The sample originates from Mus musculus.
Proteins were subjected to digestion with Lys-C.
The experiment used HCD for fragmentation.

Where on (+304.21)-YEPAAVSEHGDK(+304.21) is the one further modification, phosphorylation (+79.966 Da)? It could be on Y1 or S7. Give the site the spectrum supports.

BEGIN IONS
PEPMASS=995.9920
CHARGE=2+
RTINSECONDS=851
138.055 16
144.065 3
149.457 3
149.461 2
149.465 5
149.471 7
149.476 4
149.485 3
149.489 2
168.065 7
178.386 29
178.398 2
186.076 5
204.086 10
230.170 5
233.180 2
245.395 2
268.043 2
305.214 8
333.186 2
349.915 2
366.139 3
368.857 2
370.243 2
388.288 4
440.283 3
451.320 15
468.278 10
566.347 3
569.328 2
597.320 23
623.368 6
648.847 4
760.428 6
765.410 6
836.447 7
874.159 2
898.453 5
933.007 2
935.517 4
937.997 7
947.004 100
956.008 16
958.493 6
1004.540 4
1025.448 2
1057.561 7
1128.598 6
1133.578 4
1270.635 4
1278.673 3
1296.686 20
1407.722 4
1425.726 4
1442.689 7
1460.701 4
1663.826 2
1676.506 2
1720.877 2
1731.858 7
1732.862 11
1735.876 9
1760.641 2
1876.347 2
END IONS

Position of the modification: S7. Written out: (+304.21)-YEPAAVS(+79.97)EHGDK(+304.21). The fragment evidence, b1 at 468.278, b2 at 597.320 and b5 at 836.447, agrees with S7 but not with Y1.

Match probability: 0.99
Assignments: 305.214 (tag ion), 440.283 (a1), 451.320 (y1), 468.278 (b1), 566.347 (y2), 569.328 (a2), 597.320 (b2), 623.368 (y3), 648.847 (y10-H3PO4++), 760.428 (y4), 765.410 (b4), 836.447 (b5), 935.517 (b6), 947.004 (p-H3PO4++), 958.493 (y6-H3PO4), 1004.540 (b7-H3PO4), 1057.561 (y7-H3PO4), 1128.598 (y8-H3PO4), 1133.578 (b8-H3PO4), 1270.635 (b9-H3PO4), 1296.686 (y10-H3PO4), 1425.726 (y11-H3PO4), 1442.689 (b11-H3PO4)